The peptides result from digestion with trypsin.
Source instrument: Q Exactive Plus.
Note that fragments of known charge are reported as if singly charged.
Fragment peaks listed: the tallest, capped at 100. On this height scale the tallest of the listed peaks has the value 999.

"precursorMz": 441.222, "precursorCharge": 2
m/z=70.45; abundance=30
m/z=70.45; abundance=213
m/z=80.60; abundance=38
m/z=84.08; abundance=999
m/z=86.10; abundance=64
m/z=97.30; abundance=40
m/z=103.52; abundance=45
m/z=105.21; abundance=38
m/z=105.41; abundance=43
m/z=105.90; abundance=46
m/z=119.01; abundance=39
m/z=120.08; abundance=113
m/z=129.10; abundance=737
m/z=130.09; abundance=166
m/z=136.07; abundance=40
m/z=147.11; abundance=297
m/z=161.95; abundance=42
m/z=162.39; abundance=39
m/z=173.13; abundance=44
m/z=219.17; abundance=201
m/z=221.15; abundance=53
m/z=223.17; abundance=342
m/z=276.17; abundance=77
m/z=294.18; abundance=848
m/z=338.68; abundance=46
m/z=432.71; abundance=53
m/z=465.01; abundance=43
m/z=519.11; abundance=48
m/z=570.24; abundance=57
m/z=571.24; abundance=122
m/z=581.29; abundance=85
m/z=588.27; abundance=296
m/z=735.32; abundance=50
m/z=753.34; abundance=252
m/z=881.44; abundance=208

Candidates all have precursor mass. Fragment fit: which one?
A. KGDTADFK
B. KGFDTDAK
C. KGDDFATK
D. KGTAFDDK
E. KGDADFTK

Candidate A. Totals of matched b and y ions: 6 for A, 3 for B, 4 for C, 3 for D and 4 for E.

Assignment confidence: 0.98
Peaks accounted for: {"147.11": "y1", "294.18": "y2", "581.29": "y5", "753.34": "y7", "588.27": "b6", "735.32": "b7", "129.10": "y1-H2O", "130.09": "y1-NH3", "276.17": "y2-H2O", "571.24": "b6-NH3", "432.71": "precursor-NH3++", "881.44": "precursor", "84.08": "K-NH3 immonium", "120.08": "F immonium"}